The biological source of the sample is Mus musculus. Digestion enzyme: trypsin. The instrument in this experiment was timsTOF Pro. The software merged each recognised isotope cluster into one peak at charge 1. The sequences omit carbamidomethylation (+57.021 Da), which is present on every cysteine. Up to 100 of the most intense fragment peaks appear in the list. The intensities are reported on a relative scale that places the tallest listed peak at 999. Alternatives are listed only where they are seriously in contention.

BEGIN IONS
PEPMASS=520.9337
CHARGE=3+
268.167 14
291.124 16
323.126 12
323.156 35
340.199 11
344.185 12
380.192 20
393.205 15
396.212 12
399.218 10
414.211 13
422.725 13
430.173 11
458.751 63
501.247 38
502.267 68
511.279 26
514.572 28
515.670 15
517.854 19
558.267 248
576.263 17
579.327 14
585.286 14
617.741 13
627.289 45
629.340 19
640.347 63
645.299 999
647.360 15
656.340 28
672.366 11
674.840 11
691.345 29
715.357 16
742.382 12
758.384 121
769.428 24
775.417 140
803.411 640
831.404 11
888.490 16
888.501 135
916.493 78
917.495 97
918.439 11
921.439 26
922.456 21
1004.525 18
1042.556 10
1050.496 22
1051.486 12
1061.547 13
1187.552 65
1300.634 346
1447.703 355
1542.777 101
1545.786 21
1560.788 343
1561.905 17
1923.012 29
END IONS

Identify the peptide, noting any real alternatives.
LFIHEYISGYYR
Confidence in the match: firm

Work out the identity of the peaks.
323.156	y5(2+)
380.192	IHE internal
393.205	b6-H2O(2+)
430.173	HEY internal
458.751	b7(2+)
501.247	y3
502.267	b8(2+)
558.267	y4
627.289	y5-H2O
640.347	b5
645.299	y5
758.384	y6
775.417	a6
803.411	b6
888.501	a7
916.493	b7
1050.496	y8
1187.552	y9
1300.634	y10
1447.703	y11
1560.788	parent